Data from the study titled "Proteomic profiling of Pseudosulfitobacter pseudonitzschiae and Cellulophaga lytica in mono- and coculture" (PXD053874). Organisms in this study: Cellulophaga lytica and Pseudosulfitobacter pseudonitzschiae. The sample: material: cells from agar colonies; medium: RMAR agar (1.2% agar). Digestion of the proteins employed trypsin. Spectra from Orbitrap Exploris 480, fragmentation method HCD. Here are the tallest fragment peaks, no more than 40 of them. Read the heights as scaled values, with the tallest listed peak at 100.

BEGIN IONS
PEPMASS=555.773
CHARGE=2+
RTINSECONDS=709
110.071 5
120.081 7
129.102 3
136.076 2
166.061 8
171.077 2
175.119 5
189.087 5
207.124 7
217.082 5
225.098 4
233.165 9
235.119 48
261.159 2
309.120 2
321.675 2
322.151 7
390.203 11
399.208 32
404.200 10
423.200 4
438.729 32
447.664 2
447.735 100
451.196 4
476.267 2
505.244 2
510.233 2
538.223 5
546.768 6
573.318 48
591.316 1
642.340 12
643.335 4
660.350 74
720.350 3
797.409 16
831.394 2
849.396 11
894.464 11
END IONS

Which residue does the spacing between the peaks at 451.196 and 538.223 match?
The gap comes to 87.027. The residue that fits is serine (S), residue mass 87.032.

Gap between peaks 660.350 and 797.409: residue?
Peak-to-peak difference 137.059; matches histidine (H), residue mass 137.059.

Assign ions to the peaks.
y8^2+ at 447.735, y6 at 660.350, y5 at 573.318, internal PH at 235.119, y7^2+ at 399.208, y8-H2O^2+ at 438.729, y7 at 797.409, y6-H2O at 642.340, y8 at 894.464, y7-H2O^2+ at 390.203, internal PH-CO at 207.124, internal PHS at 322.151, precursor-H2O^2+ at 546.768, imm H at 110.071, b5 at 538.223, y1 at 175.119, a2 at 189.087, b2 at 217.082, b4 at 451.196, a4 at 423.200, internal HS at 225.098, y9^2+ at 505.244, a5 at 510.233, y4 at 476.267, y6-H2O^2+ at 321.675

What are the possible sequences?
TDPHSPGMIR (confidence 0.99)

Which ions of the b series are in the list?
b2, b4 and b5.

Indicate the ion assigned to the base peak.
You are looking at y8^2+ at m/z 447.735, which corresponds to the last 8 residues (PHSPGMIR), charge 2+.

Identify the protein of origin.
Endothelin-converting enzyme 1 (Celly_1578, F0RA58, Cellulophaga lytica), residues 651 to 660.